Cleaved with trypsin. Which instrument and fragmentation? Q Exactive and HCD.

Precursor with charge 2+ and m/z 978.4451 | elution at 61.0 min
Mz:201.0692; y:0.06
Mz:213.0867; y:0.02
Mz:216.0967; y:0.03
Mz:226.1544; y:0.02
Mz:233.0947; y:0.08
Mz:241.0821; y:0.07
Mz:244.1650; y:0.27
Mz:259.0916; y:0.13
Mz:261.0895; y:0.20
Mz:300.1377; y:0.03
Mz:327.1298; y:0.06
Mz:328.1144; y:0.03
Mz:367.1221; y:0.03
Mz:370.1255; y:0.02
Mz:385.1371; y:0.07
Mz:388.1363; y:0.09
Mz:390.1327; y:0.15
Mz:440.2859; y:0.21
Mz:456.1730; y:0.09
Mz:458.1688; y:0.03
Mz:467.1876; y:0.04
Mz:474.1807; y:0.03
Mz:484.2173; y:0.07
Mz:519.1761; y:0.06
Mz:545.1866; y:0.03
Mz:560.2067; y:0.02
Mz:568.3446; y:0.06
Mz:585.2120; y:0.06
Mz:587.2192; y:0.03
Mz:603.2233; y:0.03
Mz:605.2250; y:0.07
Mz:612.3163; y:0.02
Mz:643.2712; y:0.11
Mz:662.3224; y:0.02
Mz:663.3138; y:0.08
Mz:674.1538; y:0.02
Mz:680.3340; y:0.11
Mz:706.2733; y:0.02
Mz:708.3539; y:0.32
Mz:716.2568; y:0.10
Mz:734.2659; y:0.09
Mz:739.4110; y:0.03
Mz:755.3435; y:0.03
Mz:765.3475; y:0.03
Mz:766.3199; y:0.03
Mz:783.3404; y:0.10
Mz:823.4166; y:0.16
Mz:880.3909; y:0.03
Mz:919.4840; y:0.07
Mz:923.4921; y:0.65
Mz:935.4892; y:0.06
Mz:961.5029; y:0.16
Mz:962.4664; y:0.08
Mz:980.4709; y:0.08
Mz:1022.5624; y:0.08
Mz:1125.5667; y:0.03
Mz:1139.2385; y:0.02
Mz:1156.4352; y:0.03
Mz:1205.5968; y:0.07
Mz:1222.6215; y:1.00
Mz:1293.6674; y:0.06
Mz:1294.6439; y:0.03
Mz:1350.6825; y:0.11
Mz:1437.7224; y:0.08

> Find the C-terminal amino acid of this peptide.
Residue: lysine (K).

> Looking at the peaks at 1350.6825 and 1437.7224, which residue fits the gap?
The interval measures 87.0399 and matches serine (S), residue mass 87.0320.

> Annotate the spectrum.
244.17 = y2, 440.29 = y4, 568.34 = y6, 739.41 = y8, 923.49 = y10, 1022.56 = y11, 1125.57 = y12, 1222.62 = y13, 1293.67 = y14, 1350.68 = y15, 1437.72 = y16, 261.09 = b2, 390.13 = b3, 519.18 = b4, 734.27 = b7, 226.15 = y2-18, 1205.60 = y13-17, 716.26 = b7-18, 233.09 = a2, 706.27 = a7, 201.07 = internal PC, 216.10 = internal SGA, 241.08 = internal EE-18, 259.09 = internal EE, 300.14 = internal PCV, 370.13 = internal EEE-18, 388.14 = internal EEE, 484.22 = internal PSGNGA

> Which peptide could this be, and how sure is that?
MEEESGAPCVPSGNGAPVPK
Probability: 0.99
Other candidates: none close

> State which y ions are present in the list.
y2, y4, y6, y8, y10, y11, y12, y13, y14, y15 and y16.

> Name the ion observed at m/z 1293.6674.
You are looking at y14 at m/z 1293.6674, which corresponds to the last 14 residues (APCVPSGNGAPVPK), charge 1+.

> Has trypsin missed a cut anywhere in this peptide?
Zero.